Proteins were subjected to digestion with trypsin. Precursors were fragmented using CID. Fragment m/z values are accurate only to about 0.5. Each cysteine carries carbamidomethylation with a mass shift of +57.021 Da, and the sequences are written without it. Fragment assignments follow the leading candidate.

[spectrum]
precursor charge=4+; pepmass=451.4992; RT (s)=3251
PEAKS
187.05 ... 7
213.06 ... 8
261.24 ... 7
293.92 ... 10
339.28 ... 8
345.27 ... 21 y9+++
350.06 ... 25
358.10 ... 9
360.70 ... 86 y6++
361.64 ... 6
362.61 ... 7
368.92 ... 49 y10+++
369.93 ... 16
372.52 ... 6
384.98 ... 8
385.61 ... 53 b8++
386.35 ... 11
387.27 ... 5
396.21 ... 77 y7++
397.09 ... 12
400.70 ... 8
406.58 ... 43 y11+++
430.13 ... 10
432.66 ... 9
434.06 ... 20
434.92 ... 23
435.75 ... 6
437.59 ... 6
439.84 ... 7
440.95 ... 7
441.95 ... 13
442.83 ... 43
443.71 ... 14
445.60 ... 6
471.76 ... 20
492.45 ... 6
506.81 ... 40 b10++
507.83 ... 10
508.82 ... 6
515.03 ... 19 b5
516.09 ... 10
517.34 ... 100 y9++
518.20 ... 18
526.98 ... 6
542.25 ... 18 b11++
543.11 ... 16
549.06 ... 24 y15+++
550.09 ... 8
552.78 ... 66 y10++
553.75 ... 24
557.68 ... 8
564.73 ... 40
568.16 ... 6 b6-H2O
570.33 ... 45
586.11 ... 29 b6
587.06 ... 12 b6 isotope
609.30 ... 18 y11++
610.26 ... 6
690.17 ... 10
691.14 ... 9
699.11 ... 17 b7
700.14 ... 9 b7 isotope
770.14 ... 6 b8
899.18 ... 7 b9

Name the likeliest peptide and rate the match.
{"SAQDIALAELAPTHPIR": 0.99}

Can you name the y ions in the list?
y6, y7, y9, y10, y11 and y15.

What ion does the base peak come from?
The peak at m/z 517.34 is the ion y9++, which here means the last 9 residues (ELAPTHPIR), charge 2+.

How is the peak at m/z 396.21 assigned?
That's y7++ at m/z 396.21, in other words the last 7 residues (APTHPIR), charge 2+.